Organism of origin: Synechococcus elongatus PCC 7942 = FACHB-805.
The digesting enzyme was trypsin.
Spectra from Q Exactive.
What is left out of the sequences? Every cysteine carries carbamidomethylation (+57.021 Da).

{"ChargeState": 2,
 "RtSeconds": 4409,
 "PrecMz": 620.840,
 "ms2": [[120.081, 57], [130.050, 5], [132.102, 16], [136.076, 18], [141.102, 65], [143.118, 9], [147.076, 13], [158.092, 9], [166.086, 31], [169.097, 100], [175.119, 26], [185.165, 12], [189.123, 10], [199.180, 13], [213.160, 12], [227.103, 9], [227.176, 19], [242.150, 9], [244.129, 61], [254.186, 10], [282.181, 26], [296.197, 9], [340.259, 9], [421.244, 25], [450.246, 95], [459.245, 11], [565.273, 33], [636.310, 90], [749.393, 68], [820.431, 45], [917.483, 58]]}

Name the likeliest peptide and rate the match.
(pyro)-QVLPAIADAGFR [99%]

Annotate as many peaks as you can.
Imm-F = 120.081, internal PA-CO = 141.102, y1-NH3 = 158.092, internal PA = 169.097, y1 = 175.119, internal VL-CO = 185.165, internal VL = 213.160, internal LPA = 282.181, a3 = 296.197, b4 = 421.244, y4 = 450.246, y9++ = 459.245, y5 = 565.273, y6 = 636.310, y7 = 749.393, y8 = 820.431, y9 = 917.483

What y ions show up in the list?
y1, y4, y5, y6, y7, y8 and y9.

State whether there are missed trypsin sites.
No missed sites.